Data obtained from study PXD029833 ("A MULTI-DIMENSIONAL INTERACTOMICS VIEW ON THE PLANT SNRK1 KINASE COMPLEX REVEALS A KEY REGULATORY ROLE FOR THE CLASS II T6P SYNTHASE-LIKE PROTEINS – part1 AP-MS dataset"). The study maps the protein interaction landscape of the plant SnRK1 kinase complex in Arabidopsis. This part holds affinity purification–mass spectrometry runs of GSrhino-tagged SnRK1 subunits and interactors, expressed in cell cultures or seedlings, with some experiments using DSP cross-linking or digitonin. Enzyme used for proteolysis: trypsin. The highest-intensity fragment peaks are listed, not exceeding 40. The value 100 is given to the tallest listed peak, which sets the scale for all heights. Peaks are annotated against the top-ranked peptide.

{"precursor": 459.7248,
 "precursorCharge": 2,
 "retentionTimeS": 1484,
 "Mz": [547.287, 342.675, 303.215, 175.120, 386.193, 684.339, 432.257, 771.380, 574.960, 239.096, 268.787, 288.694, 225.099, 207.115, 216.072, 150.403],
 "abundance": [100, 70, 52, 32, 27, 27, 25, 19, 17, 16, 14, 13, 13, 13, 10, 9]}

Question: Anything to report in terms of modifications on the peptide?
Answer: Modifications to report: none.

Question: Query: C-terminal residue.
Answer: Arginine [R].

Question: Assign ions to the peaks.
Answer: y1 at 175.12 | y2 at 303.22 | y3 at 432.26 | y4 at 547.29 | y5 at 684.34 | y5²⁺ at 342.68 | y6 at 771.38 | y6²⁺ at 386.19 | a2 at 207.12 | internal SH at 225.10

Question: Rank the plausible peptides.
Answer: FSHDEKR
Confidence in the match: 99%